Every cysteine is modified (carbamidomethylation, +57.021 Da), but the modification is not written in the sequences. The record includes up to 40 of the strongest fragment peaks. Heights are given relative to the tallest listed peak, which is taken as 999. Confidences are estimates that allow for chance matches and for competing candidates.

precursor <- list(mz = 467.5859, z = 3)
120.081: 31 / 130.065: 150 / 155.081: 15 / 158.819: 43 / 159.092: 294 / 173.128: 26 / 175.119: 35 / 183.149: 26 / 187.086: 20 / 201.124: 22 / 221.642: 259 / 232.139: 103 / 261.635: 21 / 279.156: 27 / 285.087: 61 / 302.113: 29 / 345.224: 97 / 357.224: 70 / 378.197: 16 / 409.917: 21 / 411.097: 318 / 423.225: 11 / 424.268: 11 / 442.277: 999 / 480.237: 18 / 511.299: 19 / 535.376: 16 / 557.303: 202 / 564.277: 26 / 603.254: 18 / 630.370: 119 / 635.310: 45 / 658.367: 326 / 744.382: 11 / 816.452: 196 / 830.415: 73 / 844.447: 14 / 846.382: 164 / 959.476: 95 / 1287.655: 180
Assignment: LSRPGFWDPIGR 99%
Monoisotopic mass: 1399.7361 Da
Error: -0.1 ppm
Share of listed intensity explained: 76%
Cleavages seen: 10 of 11
Ions assigned: 175.119 -> y1, 232.139 -> y2, 345.224 -> y3, 442.277 -> y4, 221.642 -> y4++, 557.303 -> y5, 279.156 -> y5++, 1287.655 -> y11, 201.124 -> b2, 357.224 -> b3, 511.299 -> b5, 658.367 -> b6, 844.447 -> b7, 959.476 -> b8, 480.237 -> b8++, 424.268 -> y4-H2O, 173.128 -> a2, 630.370 -> a6, 816.452 -> a7, 155.081 -> internal-PG, 302.113 -> internal-WD, 603.254 -> internal-PGFWD, 120.081 -> immonium F, 159.092 -> immonium W

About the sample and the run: The sample comes from Homo sapiens. The digesting enzyme was trypsin. The data come from Q Exactive Plus. The peak lists were processed by MaxQuant, which moves fragments of known charge to their 1+ m/z.